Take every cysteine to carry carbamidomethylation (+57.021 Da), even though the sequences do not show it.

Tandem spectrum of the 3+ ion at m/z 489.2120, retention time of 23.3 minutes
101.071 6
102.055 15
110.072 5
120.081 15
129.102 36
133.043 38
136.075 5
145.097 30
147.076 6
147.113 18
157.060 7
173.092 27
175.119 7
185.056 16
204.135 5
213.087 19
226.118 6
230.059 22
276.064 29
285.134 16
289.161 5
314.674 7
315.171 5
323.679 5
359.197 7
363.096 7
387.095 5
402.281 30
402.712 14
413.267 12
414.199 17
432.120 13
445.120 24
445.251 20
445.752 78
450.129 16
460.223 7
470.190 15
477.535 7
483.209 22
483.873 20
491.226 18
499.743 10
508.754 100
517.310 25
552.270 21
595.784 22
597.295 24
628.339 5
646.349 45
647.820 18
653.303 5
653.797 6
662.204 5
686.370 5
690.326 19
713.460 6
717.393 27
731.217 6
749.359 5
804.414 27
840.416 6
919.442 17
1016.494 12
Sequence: CDSSPDSAEDVRK
Estimated probability: 99%
PTMs: only the fixed ones
Elemental formula: C56H92N18O26S
Theoretical neutral mass: 1464.6151 Da
Precursor error: -0.6 ppm
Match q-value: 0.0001
Residues whose order the peaks leave open: V11-R12
Labelled peaks:
102.06: immonium E
129.10: y1-H2O
133.04: a1
147.11: y1
213.09: internal PD
276.06: b2
314.67: y5-H2O++
315.17: y5-NH3++
323.68: y5++
359.20: y6++
363.10: b3
402.28: y3
402.71: y7++
432.12: b4-H2O
450.13: b4
460.22: y8++
483.21: precursor-H2O+++
499.74: y9-H2O++
508.75: y9++
517.31: y4
552.27: y10++
595.78: y11++
628.34: y5-H2O
646.35: y5
653.30: y12++
662.20: b6
717.39: y6
804.41: y7
919.44: y8
1016.49: y9

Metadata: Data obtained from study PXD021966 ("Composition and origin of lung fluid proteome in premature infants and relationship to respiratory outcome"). The sample analysed here came from Homo sapiens. Enzymatic digestion was performed using trypsin. How were the spectra acquired? On Q Exactive, using HCD.